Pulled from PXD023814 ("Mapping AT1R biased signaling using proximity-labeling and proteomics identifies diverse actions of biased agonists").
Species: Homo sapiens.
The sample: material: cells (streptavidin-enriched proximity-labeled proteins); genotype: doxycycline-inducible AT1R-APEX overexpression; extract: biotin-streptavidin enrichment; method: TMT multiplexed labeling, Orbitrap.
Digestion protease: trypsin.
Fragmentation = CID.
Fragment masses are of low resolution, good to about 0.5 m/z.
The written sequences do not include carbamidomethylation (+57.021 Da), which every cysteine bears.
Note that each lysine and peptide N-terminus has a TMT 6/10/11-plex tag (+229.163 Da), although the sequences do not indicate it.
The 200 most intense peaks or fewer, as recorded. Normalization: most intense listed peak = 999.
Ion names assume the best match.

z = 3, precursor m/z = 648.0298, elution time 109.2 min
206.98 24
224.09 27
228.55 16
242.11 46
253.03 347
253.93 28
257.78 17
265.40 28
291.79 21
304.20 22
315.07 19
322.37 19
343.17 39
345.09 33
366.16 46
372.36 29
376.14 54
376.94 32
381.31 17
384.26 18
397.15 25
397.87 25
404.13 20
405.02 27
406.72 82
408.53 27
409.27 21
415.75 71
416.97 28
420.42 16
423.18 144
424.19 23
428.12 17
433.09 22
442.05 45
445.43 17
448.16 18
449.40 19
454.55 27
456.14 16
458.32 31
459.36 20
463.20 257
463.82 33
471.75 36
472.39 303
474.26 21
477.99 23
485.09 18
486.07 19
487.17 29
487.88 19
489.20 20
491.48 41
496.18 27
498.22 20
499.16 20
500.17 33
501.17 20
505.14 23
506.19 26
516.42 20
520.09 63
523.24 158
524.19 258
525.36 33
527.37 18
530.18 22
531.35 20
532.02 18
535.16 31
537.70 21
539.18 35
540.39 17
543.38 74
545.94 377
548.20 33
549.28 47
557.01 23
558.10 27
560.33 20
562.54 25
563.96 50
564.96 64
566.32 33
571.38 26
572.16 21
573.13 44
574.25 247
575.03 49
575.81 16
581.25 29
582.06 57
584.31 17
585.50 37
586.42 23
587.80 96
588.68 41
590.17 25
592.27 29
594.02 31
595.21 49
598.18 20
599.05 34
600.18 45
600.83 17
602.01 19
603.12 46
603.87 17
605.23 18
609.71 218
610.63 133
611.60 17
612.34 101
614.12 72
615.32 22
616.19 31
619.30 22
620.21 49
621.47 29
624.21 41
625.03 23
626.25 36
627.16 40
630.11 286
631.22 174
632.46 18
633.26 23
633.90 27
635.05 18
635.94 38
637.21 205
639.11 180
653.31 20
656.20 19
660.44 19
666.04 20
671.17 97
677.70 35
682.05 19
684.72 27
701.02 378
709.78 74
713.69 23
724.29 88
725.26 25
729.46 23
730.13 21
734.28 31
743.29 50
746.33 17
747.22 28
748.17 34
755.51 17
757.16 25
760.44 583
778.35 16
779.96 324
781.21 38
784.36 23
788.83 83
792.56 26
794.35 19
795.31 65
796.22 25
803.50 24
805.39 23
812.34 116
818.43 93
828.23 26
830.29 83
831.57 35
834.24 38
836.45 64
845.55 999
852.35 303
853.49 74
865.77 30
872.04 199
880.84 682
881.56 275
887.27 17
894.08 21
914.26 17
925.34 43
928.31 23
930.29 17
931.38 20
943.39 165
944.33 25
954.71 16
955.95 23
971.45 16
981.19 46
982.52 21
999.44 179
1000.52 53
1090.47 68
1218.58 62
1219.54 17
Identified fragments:
m/z 253.03: y2 +AY
m/z 366.16: y3 +I
m/z 423.18: y4 +G
m/z 524.19: y5 +T
m/z 637.21: y6 +L
m/z 724.29: y7 +S
m/z 795.31: y8 +A
m/z 852.35: y9 +G
m/z 999.44: y10 +F
m/z 343.17: b1 +I
m/z 743.29: b5
m/z 830.29: b6 +S
m/z 943.39: b7 +L
m/z 472.39: b7^2
m/z 1090.47: b8 +F
m/z 545.94: b8^2
m/z 574.25: b9^2 +G
m/z 1218.58: b10 +A
m/z 609.71: b10^2
m/z 760.44: b13^2 +SLT
m/z 788.83: b14^2 +G
m/z 845.55: b15^2 +I
m/z 880.84: b16^2 +A
m/z 812.34: b6-18
m/z 701.02: b12-18^2
m/z 779.96: b14-18^2
m/z 872.04: b16-18^2
m/z 424.19: y4 M+1
m/z 525.36: y5 M+1
m/z 725.26: y7 M+1
m/z 796.22: y8 M+1
m/z 853.49: y9 M+1
m/z 944.33: b7 M+1
m/z 1000.52: y10 M+1
m/z 1219.54: b10 M+1
Peptide call: ISAIESLFGASLTGIAY - very high, 99%
Mods: only the fixed ones | Molecular formula: C87[13C]4H145N18[15N]O27 | Precursor error: +0.7 ppm | Intensity explained: 52% | Backbone bonds with an ion: 13 of 16 | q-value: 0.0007 | Source protein: Sodium bicarbonate cotransporter 3 (SLC4A7, Q9Y6M7) | Position in protein: 638-654 | Cleavage: one end was not made by the enzyme | Order taken from the database: S2-E5